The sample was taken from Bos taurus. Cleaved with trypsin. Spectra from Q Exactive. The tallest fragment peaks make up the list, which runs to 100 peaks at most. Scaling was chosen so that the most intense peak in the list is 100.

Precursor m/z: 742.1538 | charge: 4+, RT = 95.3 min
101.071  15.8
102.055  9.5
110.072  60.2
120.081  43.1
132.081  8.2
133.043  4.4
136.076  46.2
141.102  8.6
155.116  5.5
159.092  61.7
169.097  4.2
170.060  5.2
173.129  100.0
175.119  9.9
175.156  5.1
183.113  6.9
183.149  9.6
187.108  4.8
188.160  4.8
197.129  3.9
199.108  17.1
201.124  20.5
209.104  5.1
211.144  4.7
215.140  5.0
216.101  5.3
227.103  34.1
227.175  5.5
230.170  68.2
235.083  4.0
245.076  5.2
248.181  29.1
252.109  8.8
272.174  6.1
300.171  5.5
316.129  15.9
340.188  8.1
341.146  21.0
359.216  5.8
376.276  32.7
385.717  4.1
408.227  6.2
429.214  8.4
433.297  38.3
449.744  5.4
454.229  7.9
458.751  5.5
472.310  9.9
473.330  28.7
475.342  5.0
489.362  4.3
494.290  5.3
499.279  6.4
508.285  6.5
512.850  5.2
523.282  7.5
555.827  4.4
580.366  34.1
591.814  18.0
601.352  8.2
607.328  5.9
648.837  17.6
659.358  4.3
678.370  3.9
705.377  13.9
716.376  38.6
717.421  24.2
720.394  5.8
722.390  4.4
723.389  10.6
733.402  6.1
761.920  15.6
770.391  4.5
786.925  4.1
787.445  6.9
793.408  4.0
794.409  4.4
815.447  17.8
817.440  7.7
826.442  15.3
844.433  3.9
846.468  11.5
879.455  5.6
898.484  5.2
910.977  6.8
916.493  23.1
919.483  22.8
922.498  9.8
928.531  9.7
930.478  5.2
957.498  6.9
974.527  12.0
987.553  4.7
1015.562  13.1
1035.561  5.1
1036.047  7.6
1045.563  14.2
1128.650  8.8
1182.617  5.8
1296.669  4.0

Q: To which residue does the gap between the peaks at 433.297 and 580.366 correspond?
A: Difference 147.069, in line with phenylalanine (F) (residue mass 147.068).

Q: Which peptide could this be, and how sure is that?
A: TVGGK[TMT6plex]EDVIWELLNHAQEHFGK[TMT6plex]
Est. probability: 99%

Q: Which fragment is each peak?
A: 376.276 is y1 +K[TMT6plex] | 433.297 is y2 +G | 580.366 is y3 +F | 717.421 is y4 +H | 359.216 is y4^2 | 846.468 is y5 +E | 974.527 is y6 +Q | 1045.563 is y7 +A | 523.282 is y7^2 | 1182.617 is y8 +H | 591.814 is y8^2 | 1296.669 is y9 +N | 648.837 is y9^2 | 705.377 is y10^2 +L | 761.920 is y11^2 +L | 826.442 is y12^2 +E | 919.483 is y13^2 +W | 922.498 is y20^3 | 201.124 is b2 +TV | 916.493 is b7 | 458.751 is b7^2 | 1015.562 is b8 +V | 508.285 is b8^2 | 1128.650 is b9 +I | 722.390 is b11^2 +WE | 957.498 is y6-NH3 | 817.440 is y12-H2O^2 | 183.113 is b2-H2O | 898.484 is b7-H2O | 449.744 is b7-H2O^2 | 499.279 is b8-H2O^2 | 555.827 is b9-H2O^2 | 173.129 is a2 | 209.104 is int(HA) | 227.175 is int(LL) | 245.076 is int(ED) | 252.109 is int(NH) | 272.174 is int(IW-CO) | 300.171 is int(IW) | 316.129 is int(WE) | 429.214 is int(IWE) | 472.310 is int(GGK[TMT6plex]) | 601.352 is int(GGK[TMT6plex]E) | 659.358 is int(GK[TMT6plex]ED) | 101.071 is Imm-Q | 102.055 is Imm-E | 110.072 is Imm-H | 120.081 is Imm-F | 159.092 is Imm-W | 230.170 is whole tag